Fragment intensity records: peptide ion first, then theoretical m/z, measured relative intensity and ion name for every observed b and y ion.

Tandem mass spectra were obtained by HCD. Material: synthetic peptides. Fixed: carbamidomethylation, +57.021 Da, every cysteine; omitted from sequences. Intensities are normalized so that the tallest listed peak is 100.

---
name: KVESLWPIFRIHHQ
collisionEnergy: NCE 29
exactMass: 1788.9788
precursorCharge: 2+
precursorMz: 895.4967
masses: [147.076, 228.171, 284.135, 357.213, 421.194, 444.245, 524.296, 534.278, 557.329, 617.336, 690.379, 717.394, 743.409, 753.933, 781.915, 822.462, 831.449, 837.448, 950.532, 953.545, 1047.585, 1100.614, 1233.664, 1256.715, 1346.748, 1369.799, 1433.780, 1506.858, 1562.823]
heights: [10, 2, 33, 7, 9, 4, 3, 2, 18, 3, 6, 5, 29, 4, 9, 40, 17, 7, 4, 2, 100, 1, 33, 2, 3, 3, 5, 6, 2]
annotation: ["y1", "b2", "y2", "b3", "y3", "b4", "y8²⁺", "y4", "b5", "y9²⁺", "y5", "y11²⁺", "b6", "b12²⁺", "y12²⁺", "b13²⁺", "y13²⁺", "y6", "y7", "b8", "y8", "b9", "y9", "b10", "y10", "b11", "y11", "b12", "y12"]

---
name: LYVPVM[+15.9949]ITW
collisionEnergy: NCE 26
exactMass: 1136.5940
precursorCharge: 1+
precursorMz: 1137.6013
masses: [277.155, 306.145, 376.223, 473.276, 566.264, 572.344, 719.380, 762.385, 832.464, 861.454, 933.511]
heights: [4, 3, 3, 3, 9, 4, 13, 100, 19, 15, 8]
annotation: ["b2", "y2", "b3", "b4", "y4", "b5", "b6", "y6", "b7", "y7", "b8"]

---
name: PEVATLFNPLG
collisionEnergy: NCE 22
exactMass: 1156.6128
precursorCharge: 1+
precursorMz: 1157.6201
masses: [227.103, 286.176, 326.171, 397.208, 400.219, 498.256, 547.287, 611.340, 660.372, 758.408, 761.419, 832.456, 872.451, 931.525, 969.504, 1082.588]
heights: [1, 6, 6, 7, 7, 7, 8, 28, 7, 49, 13, 5, 100, 5, 9, 24]
annotation: ["b2", "y3", "b3", "b4", "y4", "b5", "y5", "b6", "y6", "b7", "y7", "y8", "b8", "y9", "b9", "b10"]

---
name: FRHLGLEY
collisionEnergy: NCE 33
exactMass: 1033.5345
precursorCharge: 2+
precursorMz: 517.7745
masses: [182.081, 277.664, 304.177, 306.174, 311.124, 362.716, 424.208, 427.238, 441.236, 481.229, 554.320, 594.313, 611.341, 724.425, 731.372, 853.468, 887.473]
heights: [76, 6, 19, 64, 8, 39, 7, 69, 34, 1, 32, 5, 100, 68, 3, 40, 2]
annotation: ["y1", "b4²⁺", "b2", "b5²⁺", "y2", "b6²⁺", "y3", "b7²⁺", "b3", "y4", "b4", "y5", "b5", "b6", "y6", "b7", "y7"]

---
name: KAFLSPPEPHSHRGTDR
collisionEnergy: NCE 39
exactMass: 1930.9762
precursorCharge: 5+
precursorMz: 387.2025
masses: [175.119, 200.139, 290.146, 302.662, 322.494, 347.208, 354.844, 371.191, 414.707, 448.215, 460.292, 462.560, 483.237, 531.763, 547.324, 596.284, 644.811]
heights: [100, 7, 2, 1, 7, 19, 9, 5, 22, 10, 21, 1, 17, 74, 4, 5, 17]
annotation: ["y1", "b2", "y2", "y5²⁺", "y8³⁺", "b3", "y9³⁺", "y6²⁺", "y7²⁺", "y4", "b4", "y12³⁺", "y8²⁺", "y9²⁺", "b5", "y10²⁺", "y11²⁺"]

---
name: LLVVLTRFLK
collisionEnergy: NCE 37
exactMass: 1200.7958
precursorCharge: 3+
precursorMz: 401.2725
masses: [147.113, 227.175, 260.197, 326.244, 332.711, 389.253, 407.265, 438.787, 488.321, 563.366, 664.414, 777.498, 876.567, 975.635]
heights: [16, 19, 5, 1, 1, 6, 6, 8, 3, 6, 42, 100, 53, 5]
annotation: ["y1", "b2", "y2", "b3", "y5²⁺", "y6²⁺", "y3", "y7²⁺", "y8²⁺", "y4", "y5", "y6", "y7", "y8"]

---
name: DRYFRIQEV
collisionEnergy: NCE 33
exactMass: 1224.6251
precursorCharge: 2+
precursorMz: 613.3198
masses: [118.086, 247.129, 272.135, 369.688, 375.187, 426.230, 435.199, 488.271, 490.259, 554.780, 555.806, 582.267, 644.373, 791.441, 851.452, 954.504]
heights: [5, 1, 7, 9, 1, 2, 3, 1, 6, 10, 100, 3, 4, 10, 2, 23]
annotation: ["y1", "y2", "b2", "b5²⁺", "y3", "b6²⁺", "b3", "y4", "b7²⁺", "b8²⁺", "y8²⁺", "b4", "y5", "y6", "b6", "y7"]

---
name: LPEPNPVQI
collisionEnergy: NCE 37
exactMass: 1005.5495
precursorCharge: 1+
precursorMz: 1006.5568
masses: [211.144, 260.160, 340.187, 359.229, 437.239, 456.282, 551.282, 648.335, 667.377, 747.404, 893.473]
heights: [83, 89, 83, 16, 14, 100, 79, 11, 33, 17, 10]
annotation: ["b2", "y2", "b3", "y3", "b4", "y4", "b5", "b6", "y6", "b7", "y8"]